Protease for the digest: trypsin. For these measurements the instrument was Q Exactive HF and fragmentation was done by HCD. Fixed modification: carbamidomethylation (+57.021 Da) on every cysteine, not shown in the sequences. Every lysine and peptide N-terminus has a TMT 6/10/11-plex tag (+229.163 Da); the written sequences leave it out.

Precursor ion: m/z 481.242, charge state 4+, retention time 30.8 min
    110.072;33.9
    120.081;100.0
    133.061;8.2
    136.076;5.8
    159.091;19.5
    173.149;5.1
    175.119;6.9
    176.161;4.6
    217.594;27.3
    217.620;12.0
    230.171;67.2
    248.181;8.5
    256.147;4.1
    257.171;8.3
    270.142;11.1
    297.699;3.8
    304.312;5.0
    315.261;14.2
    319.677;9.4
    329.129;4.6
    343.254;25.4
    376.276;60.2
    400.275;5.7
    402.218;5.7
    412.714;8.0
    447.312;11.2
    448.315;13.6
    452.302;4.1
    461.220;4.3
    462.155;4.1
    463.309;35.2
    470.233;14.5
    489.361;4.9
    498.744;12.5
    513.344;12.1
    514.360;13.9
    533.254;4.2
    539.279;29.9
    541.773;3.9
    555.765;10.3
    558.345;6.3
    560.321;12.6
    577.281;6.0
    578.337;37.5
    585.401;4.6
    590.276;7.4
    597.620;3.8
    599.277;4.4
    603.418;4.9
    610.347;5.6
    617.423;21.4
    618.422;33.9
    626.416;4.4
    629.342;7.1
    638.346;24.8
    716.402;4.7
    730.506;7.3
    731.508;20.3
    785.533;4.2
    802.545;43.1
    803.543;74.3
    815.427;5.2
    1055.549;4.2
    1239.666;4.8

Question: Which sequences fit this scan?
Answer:
1. GDHVWDGNSFDSK - 99%

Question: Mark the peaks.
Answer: 110.072 -> immonium H, 120.081 -> immonium F, 159.091 -> immonium W, 230.171 -> cleaved tag, 270.142 -> b3(2+), 319.677 -> b4(2+), 376.276 -> y1, 402.218 -> b2, 412.714 -> b5(2+), 461.220 -> b6-H2O(2+), 463.309 -> y2, 470.233 -> b6(2+), 498.744 -> b7(2+), 539.279 -> b3, 555.765 -> b8(2+), 560.321 -> y3-H2O, 578.337 -> y3, 590.276 -> b9-H2O(2+), 599.277 -> b9(2+), 638.346 -> b4

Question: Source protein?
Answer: Peptidylglycine alpha-amidating monooxygenase (Pam, P14925), residues 534 to 546.

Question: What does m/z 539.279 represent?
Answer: m/z: 539.279 | Ion: b3 | Description: the first 3 residues (GDH), charge 1+

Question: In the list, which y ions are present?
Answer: y1, y2 and y3.

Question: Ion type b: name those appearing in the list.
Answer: b2, b3, b4, b5, b6, b7, b8 and b9.